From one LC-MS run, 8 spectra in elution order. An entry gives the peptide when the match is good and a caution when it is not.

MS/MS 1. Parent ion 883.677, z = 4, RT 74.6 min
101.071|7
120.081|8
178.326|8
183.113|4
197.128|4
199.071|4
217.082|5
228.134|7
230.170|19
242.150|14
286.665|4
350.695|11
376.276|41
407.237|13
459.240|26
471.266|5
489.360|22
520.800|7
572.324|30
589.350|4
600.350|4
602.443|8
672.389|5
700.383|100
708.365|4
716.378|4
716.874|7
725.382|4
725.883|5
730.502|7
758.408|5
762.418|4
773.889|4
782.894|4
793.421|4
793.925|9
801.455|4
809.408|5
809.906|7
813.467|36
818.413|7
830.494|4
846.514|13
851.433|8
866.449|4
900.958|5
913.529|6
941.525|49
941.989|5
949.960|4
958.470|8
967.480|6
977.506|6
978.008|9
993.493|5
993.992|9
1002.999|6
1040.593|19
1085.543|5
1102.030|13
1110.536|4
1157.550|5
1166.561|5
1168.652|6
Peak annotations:
| m/z | ion |
|---|---|
| 700.383 | b4 |
| 941.525 | b6 |
| 376.276 | y1 |
| 813.467 | b5 |
| 572.324 | b3 |
| 459.240 | b2 |
| 489.360 | y2 |
| 230.170 | intact tag |
| 1040.593 | b7 |
| 242.150 | internal LQ |
| 602.443 | y3 |
| 730.502 | y4 |
| 101.071 | Imm-Q |
| 228.134 | internal QV |
| 913.529 | a6 |
| 1168.652 | b8 |
| 672.389 | a4 |
| 217.082 | internal SE |
| 199.071 | internal SE-H2O |
Sequences that fit:
1) (+229.16)-NDLQLQVQSEADS(+79.97)LADAEERC(+45.99)EQLIK(+229.16) picked at isotope +2 - weak
2) (+229.16)-NDLQLQVQS(+79.97)EADSLADAEERC(+45.99)EQLIK(+229.16) picked at isotope +2 - weak
The fragments leave the site open.

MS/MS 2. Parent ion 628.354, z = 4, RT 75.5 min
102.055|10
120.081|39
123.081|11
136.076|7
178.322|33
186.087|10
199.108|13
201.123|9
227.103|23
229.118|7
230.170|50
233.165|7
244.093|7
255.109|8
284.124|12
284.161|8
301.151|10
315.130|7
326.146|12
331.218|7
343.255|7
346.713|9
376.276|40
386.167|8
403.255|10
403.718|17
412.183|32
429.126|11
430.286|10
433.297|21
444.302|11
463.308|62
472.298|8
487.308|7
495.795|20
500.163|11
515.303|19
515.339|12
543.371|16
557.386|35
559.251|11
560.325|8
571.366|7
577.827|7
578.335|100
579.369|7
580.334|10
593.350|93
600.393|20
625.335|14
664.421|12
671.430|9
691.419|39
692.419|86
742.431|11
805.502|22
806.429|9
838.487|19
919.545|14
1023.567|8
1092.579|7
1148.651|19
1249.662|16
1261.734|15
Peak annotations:
| m/z | ion |
|---|---|
| 578.335 | y3 |
| 593.350 | b2 |
| 692.419 | b3 |
| 463.308 | y2 |
| 230.170 | intact tag |
| 376.276 | y1 |
| 691.419 | y4 |
| 120.081 | Imm-F |
| 412.183 | internal PEGQ |
| 227.103 | internal PE |
| 805.502 | b4 |
| 495.795 | b6++ |
| 838.487 | y5 |
| 1148.651 | b8 |
| 1249.662 | y9 |
| 1261.734 | b9 |
| 625.335 | y9++ |
| 919.545 | b5 |
| 199.108 | internal PE-CO |
| 284.124 | internal PEG |
| 664.421 | a3 |
| 559.251 | internal PEGQF |
| 186.087 | internal NA |
| 102.055 | Imm-E |
| 403.255 | b4++ |
| 201.123 | internal ID-CO |
| 346.713 | b3++ |
| 1023.567 | y7 |
| 560.325 | y3-H2O |
| 315.130 | internal EGQ |
| 229.118 | internal ID |
| 136.076 | Imm-Y |
Sequences that fit:
1) (+229.16)-YK(+72.02)VLNASAIPEGQFIDSK(+229.16) - moderate

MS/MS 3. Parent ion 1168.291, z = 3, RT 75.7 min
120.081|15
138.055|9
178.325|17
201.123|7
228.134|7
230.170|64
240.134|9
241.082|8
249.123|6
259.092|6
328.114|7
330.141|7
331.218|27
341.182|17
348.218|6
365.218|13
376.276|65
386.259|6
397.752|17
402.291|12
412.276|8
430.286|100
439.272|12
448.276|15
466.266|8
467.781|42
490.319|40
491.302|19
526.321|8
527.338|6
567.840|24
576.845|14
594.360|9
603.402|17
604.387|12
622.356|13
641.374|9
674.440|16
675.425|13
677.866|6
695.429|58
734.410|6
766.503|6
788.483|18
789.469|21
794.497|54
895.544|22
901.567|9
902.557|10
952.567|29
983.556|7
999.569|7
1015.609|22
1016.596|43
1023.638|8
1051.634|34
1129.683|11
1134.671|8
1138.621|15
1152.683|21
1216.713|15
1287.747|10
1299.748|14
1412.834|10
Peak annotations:
| m/z | ion |
|---|---|
| 430.286 | b2 |
| 376.276 | y1 |
| 230.170 | intact tag |
| 695.429 | b5 |
| 794.497 | b6 |
| 1016.596 | y7 |
| 490.319 | y2 |
| 1051.634 | b9 |
| 952.567 | b8 |
| 331.218 | b1 |
| 895.544 | b7 |
| 1152.683 | b10 |
| 789.469 | y5 |
| 603.402 | y3 |
| 674.440 | y4 |
| 120.081 | Imm-F |
| 1216.713 | y9 |
| 1299.748 | b11 |
| 365.218 | internal VPPA |
| 402.291 | a2 |
| 1129.683 | y8 |
| 1287.747 | y10 |
| 902.557 | y6 |
| 1412.834 | b12 |
| 241.082 | internal EE-H2O |
| 1134.671 | b10-H2O |
| 412.276 | b2-H2O |
| 1023.638 | a9 |
| 466.266 | internal PPAVT |
| 999.569 | y7-NH3 |
| 201.123 | internal VT |
| 330.141 | internal SGGQ |
| 228.134 | internal IN |
| 249.123 | internal TF |
| 259.092 | internal EE |
| 527.338 | b3 |
| 766.503 | a6 |
Sequences that fit:
1) (+229.16)-TVPPAVTGVTFLSGGQSEEEASINLN(+0.98)AINK(+229.16) - weak
2) (+229.16)-TVPPAVTGVTFLSGGQSEEEASIN(+0.98)LNAINK(+229.16) - very weak
3) (+229.16)-TVPPAVTGVTFLSGGQSEEEASINLNAIN(+0.98)K(+229.16) - very weak
The fragments leave the site open.

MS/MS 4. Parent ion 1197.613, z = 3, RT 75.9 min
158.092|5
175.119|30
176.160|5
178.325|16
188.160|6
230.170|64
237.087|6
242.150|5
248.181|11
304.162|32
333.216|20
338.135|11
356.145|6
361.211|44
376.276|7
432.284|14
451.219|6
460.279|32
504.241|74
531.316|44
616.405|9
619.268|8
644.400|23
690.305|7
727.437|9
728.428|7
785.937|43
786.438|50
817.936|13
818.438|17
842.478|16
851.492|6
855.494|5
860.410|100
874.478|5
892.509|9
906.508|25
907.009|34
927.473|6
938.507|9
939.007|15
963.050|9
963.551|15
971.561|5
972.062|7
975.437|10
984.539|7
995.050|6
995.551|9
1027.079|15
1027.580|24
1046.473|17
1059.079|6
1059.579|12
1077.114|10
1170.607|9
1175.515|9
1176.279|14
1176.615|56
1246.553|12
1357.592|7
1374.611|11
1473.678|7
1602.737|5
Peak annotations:
| m/z | ion |
|---|---|
| 860.410 | y8 |
| 504.241 | y4 |
| 230.170 | intact tag |
| 531.316 | b3 |
| 361.211 | b1 |
| 304.162 | y2 |
| 460.279 | b2 |
| 175.119 | y1 |
| 644.400 | b4 |
| 333.216 | a1 |
| 1046.473 | y10 |
| 818.438 | b10++ isotope |
| 939.007 | b12++ isotope |
| 432.284 | a2 |
| 817.936 | b10++ |
| 1059.579 | b14++ isotope |
| 1246.553 | y12 |
| 1374.611 | y13 |
| 975.437 | y9 |
| 1175.515 | y11 |
| 616.405 | a4 |
| 938.507 | b12++ |
| 727.437 | b5-CH4SO |
| 995.551 | b13++ isotope |
| 619.268 | y5 |
| 1357.592 | y13-NH3 |
| 1473.678 | y14 |
| 984.539 | b7-CH4SO |
| 690.305 | y6 |
| 995.050 | b13++ |
| 1059.079 | b14++ |
| 855.494 | b6-CH4SO |
| 158.092 | y1-NH3 |
| 874.478 | b11++ |
| 242.150 | internal LQ |
Sequences that fit:
1) (+229.16)-MVALM(+15.99)QEK(+229.16)NDLQLQVQAEADGLADAEER picked at isotope +1 - moderate
2) (+229.16)-MVALM(+15.99)QEK(+229.16)NDLQLQ(+0.98)VQAEADGLADAEER - very weak

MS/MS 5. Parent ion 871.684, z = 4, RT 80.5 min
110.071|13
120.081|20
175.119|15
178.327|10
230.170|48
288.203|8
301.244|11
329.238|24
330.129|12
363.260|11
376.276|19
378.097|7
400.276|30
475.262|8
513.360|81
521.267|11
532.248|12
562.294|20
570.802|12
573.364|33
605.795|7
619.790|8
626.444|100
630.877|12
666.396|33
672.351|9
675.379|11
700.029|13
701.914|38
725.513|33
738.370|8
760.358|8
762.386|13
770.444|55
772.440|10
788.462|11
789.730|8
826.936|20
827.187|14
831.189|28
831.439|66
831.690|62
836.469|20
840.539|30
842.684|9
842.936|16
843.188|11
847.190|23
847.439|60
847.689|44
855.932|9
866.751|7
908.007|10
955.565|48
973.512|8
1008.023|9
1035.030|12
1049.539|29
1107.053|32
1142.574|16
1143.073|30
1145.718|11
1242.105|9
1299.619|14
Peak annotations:
| m/z | ion |
|---|---|
| 626.444 | b4 |
| 513.360 | b3 |
| 770.444 | y13++ |
| 955.565 | b7 |
| 230.170 | intact tag |
| 701.914 | y12++ |
| 725.513 | b5 |
| 573.364 | y9++ |
| 666.396 | y11++ |
| 840.539 | b6 |
| 400.276 | b2 |
| 329.238 | b1 |
| 562.294 | y6 |
| 175.119 | y1 |
| 110.071 | Imm-H |
| 330.129 | internal VDD |
| 630.877 | y10++ |
| 301.244 | a1 |
| 1145.718 | y9 |
| 675.379 | y7 |
| 788.462 | y8 |
| 475.262 | y5 |
Sequences that fit:
1) (+229.16)-VAILVDDMADTC(+45.99)GTIC(+45.99)HAADK(+229.16)LLSAGATR picked at isotope +2 - very strong

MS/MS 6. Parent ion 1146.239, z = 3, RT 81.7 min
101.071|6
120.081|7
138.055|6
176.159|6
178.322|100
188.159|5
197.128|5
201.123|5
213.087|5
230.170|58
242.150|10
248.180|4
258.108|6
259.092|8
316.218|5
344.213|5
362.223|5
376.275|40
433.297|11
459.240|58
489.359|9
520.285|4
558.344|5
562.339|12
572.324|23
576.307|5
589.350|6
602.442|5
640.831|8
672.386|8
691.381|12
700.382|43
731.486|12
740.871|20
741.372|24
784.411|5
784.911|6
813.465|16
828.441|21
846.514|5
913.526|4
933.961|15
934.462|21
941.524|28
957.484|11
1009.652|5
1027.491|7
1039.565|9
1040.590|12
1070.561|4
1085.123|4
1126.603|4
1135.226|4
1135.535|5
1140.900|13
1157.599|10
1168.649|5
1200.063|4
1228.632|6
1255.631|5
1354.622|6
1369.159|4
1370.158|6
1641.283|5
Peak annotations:
| m/z | ion |
|---|---|
| 459.240 | b2 |
| 230.170 | intact tag |
| 700.382 | b4 |
| 376.275 | y1 |
| 941.524 | b6 |
| 741.372 | y10++ isotope |
| 572.324 | b3 |
| 934.462 | y14++ isotope |
| 740.871 | y10++ |
| 813.465 | b5 |
| 933.961 | y14++ |
| 731.486 | y4 |
| 1040.590 | b7 |
| 489.359 | y2 |
| 640.831 | y8++ |
| 672.386 | a4 |
| 258.108 | internal ADA |
| 101.071 | Imm-Q |
| 344.213 | b1 |
| 602.442 | y3 |
| 1168.649 | b8 |
| 316.218 | a1 |
| 846.514 | y5 |
| 576.307 | y7++ |
| 1369.159 | y22++ |
| 913.526 | a6 |
Sequences that fit:
1) (+229.16)-NDLQLQVQSEADSLADAEERC(+45.99)DQ(+0.98)LIK(+229.16) - very strong

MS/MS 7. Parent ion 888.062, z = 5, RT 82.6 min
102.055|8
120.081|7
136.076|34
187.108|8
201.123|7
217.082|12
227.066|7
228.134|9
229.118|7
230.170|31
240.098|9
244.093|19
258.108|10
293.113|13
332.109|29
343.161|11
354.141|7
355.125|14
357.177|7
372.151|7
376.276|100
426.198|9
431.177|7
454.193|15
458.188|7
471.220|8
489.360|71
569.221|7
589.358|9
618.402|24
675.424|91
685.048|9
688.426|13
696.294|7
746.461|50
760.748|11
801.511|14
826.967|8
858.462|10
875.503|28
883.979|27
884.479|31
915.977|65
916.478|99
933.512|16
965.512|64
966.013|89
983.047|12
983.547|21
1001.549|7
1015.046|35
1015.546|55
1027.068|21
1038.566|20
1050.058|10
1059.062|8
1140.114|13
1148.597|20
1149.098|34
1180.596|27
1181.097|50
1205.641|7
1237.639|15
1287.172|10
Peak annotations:
| m/z | ion |
|---|---|
| 376.276 | y1 |
| 916.478 | b14++ isotope |
| 675.424 | y4 |
| 966.013 | b15++ isotope |
| 489.360 | y2 |
| 915.977 | b14++ |
| 965.512 | b15++ |
| 1015.546 | b16++ isotope |
| 746.461 | y5 |
| 1181.097 | b19++ isotope |
| 1015.046 | b16++ |
| 136.076 | Imm-Y |
| 230.170 | intact tag |
| 332.109 | internal SED |
| 875.503 | y6 |
| 1180.596 | b19++ |
| 618.402 | y3 |
| 1038.566 | y7 |
| 244.093 | internal EN |
| 801.511 | b5 |
| 293.113 | internal YE |
| 688.426 | b4 |
| 217.082 | internal SE |
| 343.161 | internal QDV |
| 858.462 | b13++ |
| 1050.058 | b17-NH3++ |
| 258.108 | internal EAG |
| 240.098 | internal EAG-H2O |
| 589.358 | b3 |
| 228.134 | internal VQ |
| 471.220 | internal VQQD |
| 102.055 | Imm-E |
| 187.108 | internal VS |
| 357.177 | internal QDL |
| 431.177 | internal VSED |
| 458.188 | internal DVQD |
| 229.118 | internal DL |
| 372.151 | internal QQD |
| 201.123 | internal DL-CO |
Sequences that fit:
1) (+229.16)-M(+15.99)LVVLLQ(+0.98)GTRENDDVVSEDLVQQDVQDLYEAGELK(+229.16) - weak
2) (+229.16)-M(+15.99)LVVLLQGTREN(+0.98)DDVVSEDLVQQDVQDLYEAGELK(+229.16) - weak
The fragments leave the site open.

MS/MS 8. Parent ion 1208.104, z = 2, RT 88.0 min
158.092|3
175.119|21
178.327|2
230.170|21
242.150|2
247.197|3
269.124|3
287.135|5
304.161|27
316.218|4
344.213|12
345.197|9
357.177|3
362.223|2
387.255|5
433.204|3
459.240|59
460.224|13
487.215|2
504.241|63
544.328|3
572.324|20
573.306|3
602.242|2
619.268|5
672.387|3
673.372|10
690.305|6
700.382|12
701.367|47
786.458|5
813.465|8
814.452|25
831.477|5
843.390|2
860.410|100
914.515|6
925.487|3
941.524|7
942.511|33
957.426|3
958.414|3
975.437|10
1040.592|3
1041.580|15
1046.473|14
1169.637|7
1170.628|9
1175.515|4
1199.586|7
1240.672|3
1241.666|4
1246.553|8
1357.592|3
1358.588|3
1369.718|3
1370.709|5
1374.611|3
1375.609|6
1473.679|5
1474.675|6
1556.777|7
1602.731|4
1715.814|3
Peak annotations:
| m/z | ion |
|---|---|
| 860.410 | y8 |
| 504.241 | y4 |
| 459.240 | b2 |
| 942.511 | b6 |
| 304.161 | y2 |
| 175.119 | y1 |
| 230.170 | intact tag |
| 572.324 | b3 |
| 1041.580 | b7 |
| 1046.473 | y10 |
| 344.213 | b1 |
| 700.382 | b4 |
| 975.437 | y9 |
| 1246.553 | y12 |
| 813.465 | b5 |
| 1199.586 | p-NH3++ |
| 1169.637 | b8 |
| 690.305 | y6 |
| 1474.675 | y14 isotope |
| 914.515 | a6 |
| 1473.679 | y14 |
| 287.135 | y2-NH3 |
| 619.268 | y5 |
| 1241.666 | b9 isotope |
| 1175.515 | y11 |
| 1602.731 | y15 |
| 316.218 | a1 |
| 1358.588 | y13-NH3 isotope |
| 1357.592 | y13-NH3 |
| 544.328 | a3 |
| 1374.611 | y13 |
| 1240.672 | b9 |
| 1715.814 | y16 |
| 433.204 | y3 |
| 672.387 | a4 |
| 958.414 | y9-NH3 |
| 158.092 | y1-NH3 |
| 925.487 | b6-NH3 |
| 1369.718 | b10 |
| 957.426 | y9-H2O |
| 357.177 | internal DLQ |
| 602.242 | y5-NH3 |
| 843.390 | y8-NH3 |
| 242.150 | internal LQ |
| 487.215 | y4-NH3 |
Sequences that fit:
1) (+229.16)-NDLQLQ(+0.98)VQAEADGLADAEER - strong
2) (+229.16)-NDLQ(+0.98)LQVQAEADGLADAEER - very weak
The fragments leave the site open.

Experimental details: Sample: Mus musculus. Tissue proteins extracted, trypsin digested, TMT 10-plex labeled and pooled; acetyl-lysine immunoaffinity enrichment, then TiO2 phosphopeptide enrichment of flow-through; 2D nanoLC-MS/MS on Dionex UltiMate 3000 with Orbitrap Fusion Lumos, MS2 quantification. Sample details: strain: C57BL/6J; material: quadriceps muscle; extract: TiO2 phosphopeptide enrichment (acetyl-lysine flow-through); sex: male; mixed groups: young, aged, aged + Corylin, pooled reference. Proteolysis was carried out with trypsin. Measured on Orbitrap Fusion Lumos.